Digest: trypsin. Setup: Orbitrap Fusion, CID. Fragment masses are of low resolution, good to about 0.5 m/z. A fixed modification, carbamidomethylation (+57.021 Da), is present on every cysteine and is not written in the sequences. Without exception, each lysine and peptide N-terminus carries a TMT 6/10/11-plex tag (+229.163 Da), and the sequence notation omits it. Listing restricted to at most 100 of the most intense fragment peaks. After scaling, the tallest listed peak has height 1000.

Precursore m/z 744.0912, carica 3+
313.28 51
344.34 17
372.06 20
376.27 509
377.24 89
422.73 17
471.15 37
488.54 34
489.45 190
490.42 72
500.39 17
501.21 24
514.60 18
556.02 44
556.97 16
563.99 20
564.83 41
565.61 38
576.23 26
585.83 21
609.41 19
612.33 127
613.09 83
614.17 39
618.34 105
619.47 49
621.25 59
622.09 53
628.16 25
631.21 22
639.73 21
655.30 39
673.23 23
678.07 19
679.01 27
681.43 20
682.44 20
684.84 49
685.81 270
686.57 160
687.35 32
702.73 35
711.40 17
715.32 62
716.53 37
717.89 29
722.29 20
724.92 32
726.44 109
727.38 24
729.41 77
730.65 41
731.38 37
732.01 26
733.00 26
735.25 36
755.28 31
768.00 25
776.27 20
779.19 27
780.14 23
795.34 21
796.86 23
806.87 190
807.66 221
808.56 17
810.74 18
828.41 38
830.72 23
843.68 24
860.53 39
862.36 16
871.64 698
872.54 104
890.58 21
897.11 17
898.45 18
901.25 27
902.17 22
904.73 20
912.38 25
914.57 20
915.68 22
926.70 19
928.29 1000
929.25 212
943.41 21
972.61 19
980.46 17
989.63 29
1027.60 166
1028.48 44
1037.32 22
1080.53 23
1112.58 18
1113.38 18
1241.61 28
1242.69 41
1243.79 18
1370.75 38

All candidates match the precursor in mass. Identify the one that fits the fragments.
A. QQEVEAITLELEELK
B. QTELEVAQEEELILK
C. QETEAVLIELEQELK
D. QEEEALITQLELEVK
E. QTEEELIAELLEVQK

A.

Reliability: 99%
Fragment assignments: 376.27 [y1 +K], 489.45 [y2 +L], 618.34 [y3 +E], 860.53 [y5 +LE], 989.63 [y6 +E], 1027.60 [b7], 1241.61 [b9 +TL], 1370.75 [b10 +E], 806.87 [b12²⁺ +LE], 871.64 [b13²⁺ +E], 928.29 [b14²⁺ +L], 729.41 [y4-H2O], 612.33 [b9-H2O²⁺], 685.81 [b10²⁺ or y10-H2O²⁺], 377.24 [y1 iso1], 490.42 [y2 iso1], 619.47 [y3 iso1], 1028.48 [b7 iso1]